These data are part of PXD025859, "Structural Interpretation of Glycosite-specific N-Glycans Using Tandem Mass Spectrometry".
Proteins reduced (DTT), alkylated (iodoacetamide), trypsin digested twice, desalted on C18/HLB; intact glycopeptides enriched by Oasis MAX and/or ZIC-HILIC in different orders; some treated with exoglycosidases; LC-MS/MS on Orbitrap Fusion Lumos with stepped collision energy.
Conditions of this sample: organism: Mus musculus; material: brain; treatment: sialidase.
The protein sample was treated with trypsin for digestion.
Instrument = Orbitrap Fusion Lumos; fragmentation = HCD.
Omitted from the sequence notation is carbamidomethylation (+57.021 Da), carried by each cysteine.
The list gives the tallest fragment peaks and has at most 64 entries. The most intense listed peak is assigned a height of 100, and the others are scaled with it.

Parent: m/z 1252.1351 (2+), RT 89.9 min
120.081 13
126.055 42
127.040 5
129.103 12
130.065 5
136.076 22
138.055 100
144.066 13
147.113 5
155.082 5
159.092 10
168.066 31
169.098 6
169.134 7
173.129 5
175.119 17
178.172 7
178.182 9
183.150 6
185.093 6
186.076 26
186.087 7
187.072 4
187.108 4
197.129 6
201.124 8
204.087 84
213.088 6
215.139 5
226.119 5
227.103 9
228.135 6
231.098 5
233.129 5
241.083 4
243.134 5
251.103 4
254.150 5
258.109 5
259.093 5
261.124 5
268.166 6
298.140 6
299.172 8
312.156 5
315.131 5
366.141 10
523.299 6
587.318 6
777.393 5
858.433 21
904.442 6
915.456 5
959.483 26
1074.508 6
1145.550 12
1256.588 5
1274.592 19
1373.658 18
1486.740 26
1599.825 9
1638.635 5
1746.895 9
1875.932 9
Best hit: IGQESLEFILVQ(+0.98)ADTPSSPSIDR
P(correct): 99%
Modifications: deamidation on Q12
Formula: C109H175N27O40
Mass error: +2.7 ppm
Matched intensity: 28%
Bonds covered: 13 of 22
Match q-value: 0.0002
Protein: Neural cell adhesion molecule 1 (Ncam1, P13595)
Protein positions: 486-508
Organism: Mus musculus
Residues the ladder does not order: I1-Q3, E4-L6, P16-S18, P19-D22
Explained peaks:
120.081 13 imm. F
126.055 42 ?
127.040 5 ?
129.103 12 ?
130.065 5 ?
136.076 22 ?
138.055 100 ?
144.066 13 ?
147.113 5 ?
155.082 5 ?
159.092 10 ?
168.066 31 ?
169.098 6 ?
169.134 7 ?
173.129 5 ?
175.119 17 y1
178.172 7 ?
178.182 9 ?
183.150 6 ?
185.093 6 ?
186.076 26 ?
186.087 7 ?
187.072 4 ?
187.108 4 ?
197.129 6 ?
201.124 8 ?
204.087 84 ?
213.088 6 ?
215.139 5 ?
226.119 5 ?
227.103 9 ?
228.135 6 ?
231.098 5 ?
233.129 5 ?
241.083 4 ?
243.134 5 ?
251.103 4 ?
254.150 5 ?
258.109 5 ?
259.093 5 ?
261.124 5 ?
268.166 6 ?
298.140 6 ?
299.172 8 b3
312.156 5 ?
315.131 5 int. GQE
366.141 10 ?
523.299 6 ?
587.318 6 y5
777.393 5 ?
858.433 21 y8
904.442 6 b8
915.456 5 ?
959.483 26 y9
1074.508 6 y10
1145.550 12 y11
1256.588 5 y12-H2O
1274.592 19 y12
1373.658 18 y13
1486.740 26 y14
1599.825 9 y15
1638.635 5 ?
1746.895 9 y16
1875.932 9 y17